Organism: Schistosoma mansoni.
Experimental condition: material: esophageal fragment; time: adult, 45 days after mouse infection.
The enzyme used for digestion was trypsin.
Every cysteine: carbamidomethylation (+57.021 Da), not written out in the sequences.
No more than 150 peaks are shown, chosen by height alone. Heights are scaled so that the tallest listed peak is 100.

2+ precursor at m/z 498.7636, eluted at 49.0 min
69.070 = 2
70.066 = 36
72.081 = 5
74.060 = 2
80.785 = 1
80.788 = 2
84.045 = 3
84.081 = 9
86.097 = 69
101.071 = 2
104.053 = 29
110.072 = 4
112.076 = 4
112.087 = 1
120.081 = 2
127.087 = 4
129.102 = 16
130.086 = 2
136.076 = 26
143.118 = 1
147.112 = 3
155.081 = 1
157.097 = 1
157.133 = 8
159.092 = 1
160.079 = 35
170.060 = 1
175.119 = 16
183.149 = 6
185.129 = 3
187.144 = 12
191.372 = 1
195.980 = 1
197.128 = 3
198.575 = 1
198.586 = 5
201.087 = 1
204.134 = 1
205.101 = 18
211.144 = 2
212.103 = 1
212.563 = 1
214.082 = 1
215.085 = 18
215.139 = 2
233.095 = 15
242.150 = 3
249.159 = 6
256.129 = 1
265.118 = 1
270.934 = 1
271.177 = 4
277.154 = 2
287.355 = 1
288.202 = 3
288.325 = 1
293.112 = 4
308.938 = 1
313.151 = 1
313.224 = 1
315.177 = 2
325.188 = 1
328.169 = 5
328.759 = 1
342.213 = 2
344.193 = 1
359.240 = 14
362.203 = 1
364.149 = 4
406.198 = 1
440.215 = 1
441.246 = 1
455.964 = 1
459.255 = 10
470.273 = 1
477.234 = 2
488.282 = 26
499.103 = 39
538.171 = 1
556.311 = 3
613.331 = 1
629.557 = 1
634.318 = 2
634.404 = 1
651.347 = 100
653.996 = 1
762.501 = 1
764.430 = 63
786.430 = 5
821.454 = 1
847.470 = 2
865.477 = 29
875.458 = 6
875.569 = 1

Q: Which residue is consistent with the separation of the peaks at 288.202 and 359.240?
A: Gap of 71.038 observed, consistent with residue mass 71.037 for alanine (A).

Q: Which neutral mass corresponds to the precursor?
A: Computed: 995.513 Da. Method: (m/z − 1.00728) × 2.

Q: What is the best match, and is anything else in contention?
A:
1. MTIYEALR (prob. 99%)

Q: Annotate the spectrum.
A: 74.060 [immonium T], 84.045 [immonium E-18], 86.097 [immonium L/I], 104.053 [immonium M], 112.087 [immonium R-17], 136.076 [immonium Y], 175.119 [y1], 187.144 [int. TI-28], 197.128 [int. TI-18], 201.087 [int. EA], 205.101 [a2], 215.085 [b2-18], 215.139 [int. TI], 233.095 [b2], 249.159 [int. IY-28], 265.118 [int. YE-28], 271.177 [y2-17], 277.154 [int. IY], 288.202 [y2], 293.112 [int. YE], 328.169 [b3-18], 342.213 [y3-17], 359.240 [y3], 364.149 [int. YEA], 406.198 [int. IYE], 470.273 [y4-18], 477.234 [int. IYEA], 488.282 [y4], 634.318 [y5-17], 651.347 [y5], 764.430 [y6], 847.470 [y7-18], 865.477 [y7]
Likely also present: AIGVKPPRGILLYGPPGTGK, charge 4, m/z 498.55; its peaks: 147.112 [y1], 185.129 [b2], 204.134 [y2], 242.150 [b3], 362.203 [y4], 459.255 [y5], 556.311 [y6], 613.331 [y7]